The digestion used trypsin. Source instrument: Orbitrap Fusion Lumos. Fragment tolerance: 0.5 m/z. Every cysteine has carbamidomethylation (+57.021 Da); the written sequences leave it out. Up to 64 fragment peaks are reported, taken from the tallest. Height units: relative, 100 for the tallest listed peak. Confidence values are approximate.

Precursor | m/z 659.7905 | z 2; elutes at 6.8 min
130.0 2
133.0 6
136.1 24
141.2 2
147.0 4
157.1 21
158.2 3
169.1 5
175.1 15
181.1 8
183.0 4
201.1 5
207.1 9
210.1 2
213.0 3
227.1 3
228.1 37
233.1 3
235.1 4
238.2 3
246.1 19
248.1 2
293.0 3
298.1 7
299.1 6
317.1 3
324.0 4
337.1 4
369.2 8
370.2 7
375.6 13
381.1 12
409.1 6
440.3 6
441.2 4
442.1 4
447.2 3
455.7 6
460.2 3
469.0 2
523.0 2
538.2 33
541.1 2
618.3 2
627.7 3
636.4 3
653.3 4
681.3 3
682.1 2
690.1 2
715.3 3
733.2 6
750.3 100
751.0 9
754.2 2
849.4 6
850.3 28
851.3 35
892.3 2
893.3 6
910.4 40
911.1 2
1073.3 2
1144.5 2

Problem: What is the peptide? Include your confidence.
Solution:
- SSAYCPDYTVR, probability 0.99

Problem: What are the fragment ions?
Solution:
y4 538.2
y5 653.3
y6 750.3
y6^2+ 375.6
y7 910.4
y7^2+ 455.7
b3 246.1
b4 409.1
y7-H2O 892.3
y7-NH3 893.3
b3-H2O 228.1
a2 147.0
a4 381.1
y1-H2O or b2-H2O 157.1
y1 or b2 175.1
imm(Y) 136.1

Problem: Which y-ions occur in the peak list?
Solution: y4, y5, y6 and y7.

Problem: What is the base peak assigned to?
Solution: That's y6 at m/z 750.3, in other words the last 6 residues (PDYTVR), charge 1+.